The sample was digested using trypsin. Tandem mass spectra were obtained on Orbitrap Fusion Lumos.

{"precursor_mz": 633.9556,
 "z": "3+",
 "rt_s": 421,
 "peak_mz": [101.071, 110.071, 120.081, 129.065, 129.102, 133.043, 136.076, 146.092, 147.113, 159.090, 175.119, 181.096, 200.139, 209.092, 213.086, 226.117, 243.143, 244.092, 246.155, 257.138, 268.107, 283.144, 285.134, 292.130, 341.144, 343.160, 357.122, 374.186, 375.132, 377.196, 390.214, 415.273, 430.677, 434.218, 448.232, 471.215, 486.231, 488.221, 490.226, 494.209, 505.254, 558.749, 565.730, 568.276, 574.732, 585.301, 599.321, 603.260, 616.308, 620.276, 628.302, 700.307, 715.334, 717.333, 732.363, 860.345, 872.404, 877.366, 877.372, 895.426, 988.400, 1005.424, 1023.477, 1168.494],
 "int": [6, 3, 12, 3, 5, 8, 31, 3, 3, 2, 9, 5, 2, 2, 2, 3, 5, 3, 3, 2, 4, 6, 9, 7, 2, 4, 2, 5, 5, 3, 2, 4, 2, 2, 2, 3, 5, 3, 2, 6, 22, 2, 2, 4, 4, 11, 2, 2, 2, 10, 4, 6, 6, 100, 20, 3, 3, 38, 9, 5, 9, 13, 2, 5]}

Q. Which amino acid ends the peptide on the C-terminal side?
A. Arginine, i.e. R.

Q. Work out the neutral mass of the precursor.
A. 1898.845 Da; that is (m/z − 1.00728) times 3.

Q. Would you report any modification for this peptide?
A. Yes. To be listed: carbamidomethylation on C9.

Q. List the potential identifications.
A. NKNEVFYQC[Carbamidomethyl]PDQMAR (0.99)

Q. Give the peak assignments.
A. y1 (175.12), y2 (246.16), y3 (377.20), y4 (505.25), y5 (620.28), y6 (717.33), y7 (877.37), y8 (1005.42), y9 (1168.49), b2 (243.14), b4 (486.23), b5 (585.30), b6 (732.36), b7 (895.43), b8 (1023.48), y4-NH3 (488.22), y5-NH3 (603.26), y6-NH3 (700.31), y7-NH3 (860.35), y7-NH3++ (430.68), y8-NH3 (988.40), y8-H2O++ (494.21), b2-NH3 (226.12), b5-NH3 (568.28), b6-NH3 (715.33), PD internal (213.09), NE internal (244.09), YQ internal (292.13), PDQ internal (341.14), NEV internal (343.16), DQM internal (375.13), NEVF internal (490.23), Imm-Q (101.07), Imm-F (120.08), Imm-C(cam) (133.04), Imm-Y (136.08)

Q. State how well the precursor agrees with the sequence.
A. The error is +2.4 ppm relative to the theoretical m/z of 633.9541.

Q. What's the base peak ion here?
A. m/z 717.333 is identified as y6, representing the last 6 residues (PDQMAR), charge 1+.

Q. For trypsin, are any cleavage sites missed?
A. Number missed: 1, directly after K2.